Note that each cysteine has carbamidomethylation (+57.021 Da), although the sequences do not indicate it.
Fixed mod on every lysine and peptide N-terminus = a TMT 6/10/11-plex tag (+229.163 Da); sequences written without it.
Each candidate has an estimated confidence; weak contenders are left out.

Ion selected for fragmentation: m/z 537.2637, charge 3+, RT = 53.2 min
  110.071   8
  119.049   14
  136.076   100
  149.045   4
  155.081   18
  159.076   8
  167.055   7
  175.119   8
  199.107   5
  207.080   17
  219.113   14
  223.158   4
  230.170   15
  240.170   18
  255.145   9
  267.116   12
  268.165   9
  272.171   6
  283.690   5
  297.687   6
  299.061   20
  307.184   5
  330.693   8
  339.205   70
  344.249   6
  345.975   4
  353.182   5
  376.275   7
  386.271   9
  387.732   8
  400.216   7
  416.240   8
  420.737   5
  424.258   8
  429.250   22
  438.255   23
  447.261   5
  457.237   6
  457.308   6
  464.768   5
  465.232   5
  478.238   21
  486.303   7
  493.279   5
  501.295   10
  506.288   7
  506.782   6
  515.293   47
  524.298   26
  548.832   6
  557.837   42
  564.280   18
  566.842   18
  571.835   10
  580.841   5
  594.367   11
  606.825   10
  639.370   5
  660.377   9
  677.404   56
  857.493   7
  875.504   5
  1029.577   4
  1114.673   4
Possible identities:
- RAHT[Phospho]PTPGIYMG: 99%
Mods: phosphorylation on T4
Bonds covered: 5 of 11
Species: Homo sapiens
Measured neutral mass: 1608.769 Da
Specificity: one end was not made by the enzyme
Residues the ladder does not order: T4-G8, I9-Y10, M11-G12
Peak annotations: 207.080 y2 +MG | 386.271 b1 +R | 457.308 b2 +A | 594.367 b3 +H | 297.687 b3(2+) | 564.280 b8(2+) | 677.404 b4-98 | 339.205 b4-98(2+) | 387.732 b5-98(2+) | 875.504 b6-98 | 438.255 b6-98(2+) | 478.238 b6-18(2+) | 1029.577 b8-98 | 515.293 b8-98(2+) | 571.835 b9-98(2+) | 155.081 internal PG | 199.107 internal PT | 268.165 internal PGI | 353.182 internal PTPG | 110.071 immonium H | 136.076 immonium Y | 230.170 tag ion

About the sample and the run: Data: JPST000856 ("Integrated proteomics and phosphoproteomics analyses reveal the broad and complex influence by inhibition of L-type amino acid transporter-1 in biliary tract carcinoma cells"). The sample originates from Homo sapiens. The protein sample was treated with trypsin for digestion. Data were collected on Q Exactive.